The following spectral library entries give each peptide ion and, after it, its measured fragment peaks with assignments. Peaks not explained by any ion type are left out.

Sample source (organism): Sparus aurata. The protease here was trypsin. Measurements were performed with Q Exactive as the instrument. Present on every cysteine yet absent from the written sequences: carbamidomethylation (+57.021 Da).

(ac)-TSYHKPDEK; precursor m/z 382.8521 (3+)
84.045 / 24 imm(E-H2O), 84.082 / 96 imm(K-NH3),
102.056 / 15 imm(E), 110.072 / 92 imm(H),
116.072 / 51 a1+, 129.103 / 100 y1-H2O+,
130.087 / 33 y1-NH3+, 136.077 / 32 imm(Y),
144.066 / 32 b1+, 147.113 / 31 y1+,
213.088 / 18 b2-H2O+, 258.146 / 53 y2-H2O+,
266.162 / 32 internal HK, 276.157 / 40 y2+,
301.131 / 17 internal YH, 341.184 / 8 internal KPD,
370.152 / 11 internal SYH-H2O, 377.200 / 22 y6++,
388.163 / 16 internal SYH, 391.183 / 7 y3+,
470.227 / 8 y4-H2O+, 478.242 / 10 internal HKPD,
488.238 / 43 y4+, 502.249 / 21 y8++,
516.259 / 7 internal SYHK, 616.332 / 22 y5+
Confidence: near certain

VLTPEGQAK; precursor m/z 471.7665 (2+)
70.066 / 16 imm(P), 72.081 / 67 imm(V),
74.061 / 7 imm(T), 84.045 / 16 imm(E-H2O),
84.081 / 6 imm(K-NH3), 86.097 / 58 imm(L/I),
129.102 / 8 y1-H2O+, 130.086 / 4 y1-NH3+,
147.113 / 6 y1+, 171.113 / 5 internal TP-CO,
181.097 / 5 internal TP-H2O, 185.165 / 100 a2+,
199.108 / 6 internal TP, 213.160 / 75 b2+,
215.139 / 10 internal LT, 218.150 / 5 y2+,
227.102 / 6 internal PE, 284.124 / 4 internal PEG,
314.207 / 12 b3+, 315.166 / 62 y6++,
356.684 / 12 y7-H2O++, 365.690 / 13 y7++,
403.230 / 22 y4+, 412.182 / 7 internal PEGQ,
413.226 / 13 y8-H2O++, 462.761 / 5 parent-H2O++,
483.220 / 5 internal PEGQA, 532.273 / 15 y5+,
629.325 / 56 y6+, 730.372 / 21 y7+
Confidence: near certain